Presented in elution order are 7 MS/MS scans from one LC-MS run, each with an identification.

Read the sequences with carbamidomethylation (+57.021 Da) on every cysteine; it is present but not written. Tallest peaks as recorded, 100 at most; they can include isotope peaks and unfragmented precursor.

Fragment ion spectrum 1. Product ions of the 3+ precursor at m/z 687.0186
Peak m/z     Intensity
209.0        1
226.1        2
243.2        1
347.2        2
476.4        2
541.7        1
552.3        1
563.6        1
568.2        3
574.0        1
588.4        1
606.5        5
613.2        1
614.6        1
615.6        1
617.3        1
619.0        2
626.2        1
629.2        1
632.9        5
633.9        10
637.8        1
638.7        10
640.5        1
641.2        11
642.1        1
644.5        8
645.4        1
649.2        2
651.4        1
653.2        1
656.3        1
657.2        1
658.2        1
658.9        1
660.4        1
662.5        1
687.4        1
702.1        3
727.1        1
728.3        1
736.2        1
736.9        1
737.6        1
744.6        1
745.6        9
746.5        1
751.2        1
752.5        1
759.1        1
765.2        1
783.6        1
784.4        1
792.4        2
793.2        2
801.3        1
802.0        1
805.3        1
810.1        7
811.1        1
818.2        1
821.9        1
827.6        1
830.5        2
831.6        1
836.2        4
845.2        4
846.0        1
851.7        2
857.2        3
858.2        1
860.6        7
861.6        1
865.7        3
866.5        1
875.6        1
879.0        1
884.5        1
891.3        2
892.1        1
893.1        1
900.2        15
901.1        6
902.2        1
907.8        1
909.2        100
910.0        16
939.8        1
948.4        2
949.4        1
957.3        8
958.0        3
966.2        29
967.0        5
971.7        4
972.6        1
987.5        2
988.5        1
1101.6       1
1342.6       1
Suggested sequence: KNPTESSGNTGRPKEESLK
Estimated confidence: confident
Peak identities: 909.2 y17++, 966.2 y18++, 900.2 y17-H2O++ or b17++, 638.7 b18+++ or y18-H2O+++, 745.6 y14++, 644.5 y18+++, 860.6 y16++, 810.1 y15++, 857.2 b16++, 702.1 y13++, 792.4 b15++, 851.7 y16-H2O++

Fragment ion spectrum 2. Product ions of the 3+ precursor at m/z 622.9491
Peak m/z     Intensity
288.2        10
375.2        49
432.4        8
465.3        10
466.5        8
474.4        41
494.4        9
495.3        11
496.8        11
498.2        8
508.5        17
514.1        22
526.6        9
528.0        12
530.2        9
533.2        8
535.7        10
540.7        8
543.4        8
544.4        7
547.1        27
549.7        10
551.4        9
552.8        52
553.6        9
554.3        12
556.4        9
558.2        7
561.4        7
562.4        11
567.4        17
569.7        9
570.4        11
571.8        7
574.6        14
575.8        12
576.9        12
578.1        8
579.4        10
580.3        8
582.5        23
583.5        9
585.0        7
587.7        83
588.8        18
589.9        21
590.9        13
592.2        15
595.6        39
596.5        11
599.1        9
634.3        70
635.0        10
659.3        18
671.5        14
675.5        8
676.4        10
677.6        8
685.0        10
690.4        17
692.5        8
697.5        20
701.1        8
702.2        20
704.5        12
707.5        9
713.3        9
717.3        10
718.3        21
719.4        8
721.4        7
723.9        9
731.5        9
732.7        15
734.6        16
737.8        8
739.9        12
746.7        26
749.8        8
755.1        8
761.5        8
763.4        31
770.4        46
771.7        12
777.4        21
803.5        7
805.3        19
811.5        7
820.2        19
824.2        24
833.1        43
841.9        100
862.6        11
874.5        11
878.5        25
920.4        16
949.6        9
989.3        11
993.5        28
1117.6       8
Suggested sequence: AIEKGCSQDDECVSLR
Estimated confidence: confident
Peak identities: 841.9 y14++, 634.3 y5, 552.8 b10++, 375.2 y3, 833.1 y14-H2O++, 474.4 y4, 763.4 y6, 993.5 y8, 878.5 y7, 777.4 y13++, 697.5 b12++, 659.3 b6, 989.3 b9, 495.3 b9++, 874.5 b8, 288.2 y2, 685.0 y11++, 713.3 y12++, 561.4 y9++

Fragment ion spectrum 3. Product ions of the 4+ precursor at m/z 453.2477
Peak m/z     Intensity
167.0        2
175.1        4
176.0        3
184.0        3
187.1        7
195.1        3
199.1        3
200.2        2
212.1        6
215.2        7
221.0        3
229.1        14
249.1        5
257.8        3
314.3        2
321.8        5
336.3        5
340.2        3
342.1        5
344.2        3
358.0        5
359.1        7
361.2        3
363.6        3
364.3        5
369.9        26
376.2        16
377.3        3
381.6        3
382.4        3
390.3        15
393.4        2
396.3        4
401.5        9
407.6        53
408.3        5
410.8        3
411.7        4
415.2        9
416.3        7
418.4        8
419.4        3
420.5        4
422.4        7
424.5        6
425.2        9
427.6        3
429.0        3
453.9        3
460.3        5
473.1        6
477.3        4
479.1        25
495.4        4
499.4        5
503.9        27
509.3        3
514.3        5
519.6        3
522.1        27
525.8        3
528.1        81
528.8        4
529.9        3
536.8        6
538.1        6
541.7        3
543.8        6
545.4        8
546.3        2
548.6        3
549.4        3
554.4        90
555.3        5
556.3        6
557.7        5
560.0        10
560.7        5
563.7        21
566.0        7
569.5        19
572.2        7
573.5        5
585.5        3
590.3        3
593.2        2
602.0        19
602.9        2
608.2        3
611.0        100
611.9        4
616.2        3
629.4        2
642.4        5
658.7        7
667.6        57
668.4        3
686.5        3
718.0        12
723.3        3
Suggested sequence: NNFTLLTNLHGAPNKR
Estimated confidence: confident
Peak identities: 611.0 y11++, 554.4 y10++, 528.1 y14+++, 667.6 y12++, 407.6 y11+++, 503.9 y9++, 369.9 y10+++, 479.1 y13+++, 602.0 y11-H2O++, 376.2 b3, 390.3 y7++, 229.1 b2, 718.0 y13++, 545.4 y10-H2O++, 514.3 y4, 642.4 y6, 477.3 b4, 377.3 b3 iso1, 590.3 b5

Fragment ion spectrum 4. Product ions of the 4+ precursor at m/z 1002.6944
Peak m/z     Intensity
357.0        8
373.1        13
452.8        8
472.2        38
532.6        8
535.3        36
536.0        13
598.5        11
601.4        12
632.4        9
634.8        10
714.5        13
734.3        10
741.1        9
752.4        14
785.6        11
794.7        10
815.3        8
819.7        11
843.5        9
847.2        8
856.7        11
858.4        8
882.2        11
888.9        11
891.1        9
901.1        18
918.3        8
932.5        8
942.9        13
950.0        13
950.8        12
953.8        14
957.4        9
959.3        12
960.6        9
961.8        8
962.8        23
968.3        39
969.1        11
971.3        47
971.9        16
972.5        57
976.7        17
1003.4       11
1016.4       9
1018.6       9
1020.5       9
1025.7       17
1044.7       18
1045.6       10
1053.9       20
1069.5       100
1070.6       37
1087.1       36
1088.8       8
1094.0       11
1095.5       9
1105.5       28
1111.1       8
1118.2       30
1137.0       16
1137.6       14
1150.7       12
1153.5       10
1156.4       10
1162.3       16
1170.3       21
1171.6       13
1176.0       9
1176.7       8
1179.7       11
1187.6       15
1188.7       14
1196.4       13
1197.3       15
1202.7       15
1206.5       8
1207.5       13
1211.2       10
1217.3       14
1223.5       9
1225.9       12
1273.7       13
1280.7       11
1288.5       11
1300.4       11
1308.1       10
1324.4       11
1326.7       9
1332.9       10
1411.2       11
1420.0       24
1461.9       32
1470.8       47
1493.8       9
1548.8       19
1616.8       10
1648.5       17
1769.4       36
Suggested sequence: ETEVSKGSAESPDEGITTTEGEGECEQTPEELEPVEK
Estimated confidence: confident
Peak identities: 1069.5 y9, 972.5 y8, 472.2 y4, 1070.6 y9 iso1, 535.3 y9++, 1118.2 b22++, 1105.5 b11, 1053.9 b21++, 752.4 b15++, 714.5 y6 or y12++, 601.4 y5, 1211.2 b24++, 1616.8 b16, 1018.6 b10, 843.5 y7, 960.6 b19++, 1095.5 y19++

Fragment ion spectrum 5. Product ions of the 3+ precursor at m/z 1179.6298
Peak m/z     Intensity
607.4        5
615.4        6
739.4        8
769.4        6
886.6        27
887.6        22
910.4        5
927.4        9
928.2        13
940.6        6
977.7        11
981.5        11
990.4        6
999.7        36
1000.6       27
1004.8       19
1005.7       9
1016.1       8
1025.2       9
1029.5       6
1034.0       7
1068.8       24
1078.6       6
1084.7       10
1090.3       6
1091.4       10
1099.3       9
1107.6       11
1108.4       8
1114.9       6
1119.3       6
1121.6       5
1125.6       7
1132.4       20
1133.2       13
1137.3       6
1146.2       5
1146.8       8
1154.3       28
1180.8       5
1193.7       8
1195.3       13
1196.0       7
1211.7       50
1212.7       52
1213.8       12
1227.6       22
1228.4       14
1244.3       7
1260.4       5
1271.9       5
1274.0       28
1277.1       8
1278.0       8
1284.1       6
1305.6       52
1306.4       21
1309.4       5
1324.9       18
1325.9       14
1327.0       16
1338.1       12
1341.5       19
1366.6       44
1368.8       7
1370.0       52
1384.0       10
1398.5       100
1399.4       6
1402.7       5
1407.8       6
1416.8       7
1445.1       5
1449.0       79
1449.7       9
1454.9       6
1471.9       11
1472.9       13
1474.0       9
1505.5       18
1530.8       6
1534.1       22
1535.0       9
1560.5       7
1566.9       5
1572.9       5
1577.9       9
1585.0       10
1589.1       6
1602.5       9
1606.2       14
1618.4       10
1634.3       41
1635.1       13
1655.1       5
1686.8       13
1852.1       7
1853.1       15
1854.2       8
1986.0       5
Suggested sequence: AAQGGSGLTGGAGVM(+15.99)GIQRPGLLFLPDLPSSPFVPR
Estimated confidence: probable
Peak identities: 1305.6 y24++, 1211.7 y11, 1634.3 y33++, 999.7 y9, 886.6 y8, 1000.6 y9 iso1, 1068.8 y19++, 1227.6 y22++, 1004.8 y18++, 1324.9 y12, 1325.9 y12 iso1, 1107.6 b24++, 1471.9 y13, 1585.0 y14, 1084.7 b14, 1277.1 y23++, 1193.7 y11-H2O, 1852.1 y17, 615.4 y5, 1454.9 y13-NH3, 1566.9 y14-H2O

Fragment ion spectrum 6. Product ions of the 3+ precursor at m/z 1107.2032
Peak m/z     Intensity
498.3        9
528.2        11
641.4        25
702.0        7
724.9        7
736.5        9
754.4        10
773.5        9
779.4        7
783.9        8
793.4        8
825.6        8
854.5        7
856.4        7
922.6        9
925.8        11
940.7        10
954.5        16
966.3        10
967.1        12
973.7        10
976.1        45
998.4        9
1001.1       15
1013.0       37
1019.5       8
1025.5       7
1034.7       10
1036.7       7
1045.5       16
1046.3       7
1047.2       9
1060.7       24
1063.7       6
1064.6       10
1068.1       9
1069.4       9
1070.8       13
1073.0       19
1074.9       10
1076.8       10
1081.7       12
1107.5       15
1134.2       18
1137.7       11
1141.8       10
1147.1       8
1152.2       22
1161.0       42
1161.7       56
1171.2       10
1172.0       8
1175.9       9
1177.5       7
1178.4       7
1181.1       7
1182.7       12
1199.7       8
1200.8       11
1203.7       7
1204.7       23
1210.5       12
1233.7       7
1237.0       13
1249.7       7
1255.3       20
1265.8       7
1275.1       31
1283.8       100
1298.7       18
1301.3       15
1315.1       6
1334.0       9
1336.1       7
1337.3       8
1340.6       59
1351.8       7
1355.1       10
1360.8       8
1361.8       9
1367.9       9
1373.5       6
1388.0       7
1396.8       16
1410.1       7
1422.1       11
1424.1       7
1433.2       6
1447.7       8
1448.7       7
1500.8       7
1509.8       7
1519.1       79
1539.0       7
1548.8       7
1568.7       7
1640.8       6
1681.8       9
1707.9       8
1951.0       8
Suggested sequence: SPVPFLLGTSPSADGPDSFSCVFEAILESHR
Estimated confidence: confident
Peak identities: 1283.8 y24++ or b25++, 1519.1 y28++, 976.1 y17++, 1161.0 y21++, 1013.0 y28+++, 641.4 y5 or b6, 1204.7 y22++, 1152.2 y21-H2O++, 1255.3 y23++, 1396.8 y26++ or b27++, 954.5 y8, 967.1 y17-H2O++, 1182.7 y10-H2O, 1200.8 y10, 528.2 y4 or b5, 754.4 y6 or b7, 1681.8 y14, 736.5 b7-H2O or y6-H2O, 1069.4 y19++, 825.6 y7, 1447.7 y12, 1707.9 b18-H2O, 1951.0 y17, 1360.8 y11, 1351.8 b14-H2O, 854.5 b18-H2O++, 1448.7 y12 iso1, 1509.8 y28-H2O++

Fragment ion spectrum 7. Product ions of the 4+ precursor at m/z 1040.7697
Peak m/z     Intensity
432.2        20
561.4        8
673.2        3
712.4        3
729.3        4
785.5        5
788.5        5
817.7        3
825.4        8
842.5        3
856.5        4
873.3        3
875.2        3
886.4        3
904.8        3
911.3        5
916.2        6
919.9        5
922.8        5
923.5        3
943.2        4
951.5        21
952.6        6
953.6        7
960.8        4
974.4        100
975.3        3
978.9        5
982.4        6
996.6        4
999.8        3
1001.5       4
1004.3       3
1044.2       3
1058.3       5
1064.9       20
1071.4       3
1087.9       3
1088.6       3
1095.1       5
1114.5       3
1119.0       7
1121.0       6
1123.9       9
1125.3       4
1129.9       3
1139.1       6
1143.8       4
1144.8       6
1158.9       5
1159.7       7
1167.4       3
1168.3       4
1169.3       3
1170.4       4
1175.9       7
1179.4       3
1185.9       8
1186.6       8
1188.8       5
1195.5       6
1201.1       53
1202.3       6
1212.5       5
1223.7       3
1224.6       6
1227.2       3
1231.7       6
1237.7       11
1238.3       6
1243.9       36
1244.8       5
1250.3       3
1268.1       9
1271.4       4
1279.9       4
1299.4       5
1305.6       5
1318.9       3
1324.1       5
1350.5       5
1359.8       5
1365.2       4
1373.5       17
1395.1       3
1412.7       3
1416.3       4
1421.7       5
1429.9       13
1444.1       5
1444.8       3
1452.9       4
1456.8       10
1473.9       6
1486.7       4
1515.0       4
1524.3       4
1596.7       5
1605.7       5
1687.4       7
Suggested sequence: NNSNGLEIGCVVDAASGLLTFIANGKELSTYYQVEPSTK
Estimated confidence: confident
Peak identities: 951.5 y8, 432.2 y4, 1373.5 b27++, 1429.9 b28++, 1123.9 b22++, 561.4 y5, 825.4 b8-NH3, 952.6 y8 iso1, 788.5 y7, 729.3 b7, 842.5 b8

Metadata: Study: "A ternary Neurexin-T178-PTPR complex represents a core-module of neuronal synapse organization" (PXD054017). The study's record names Mus musculus and Rattus norvegicus. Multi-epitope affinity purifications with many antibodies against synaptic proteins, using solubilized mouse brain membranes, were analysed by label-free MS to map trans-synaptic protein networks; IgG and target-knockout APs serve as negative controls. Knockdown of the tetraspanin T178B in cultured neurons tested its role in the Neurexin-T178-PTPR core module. Brain or neuron membrane fractions solubilized in CL-91, affinity-purified, run briefly on SDS-PAGE, lanes cut in two sections, in-gel trypsin digest; nanoLC C18, acetic acid/acetonitrile gradient, Orbitrap Elite (CID top10) or Q Exactive HF-X (HCD top25), positive mode. The protein sample was treated with trypsin for digestion. Low-resolution MS/MS; allow 0.5 m/z on fragment masses.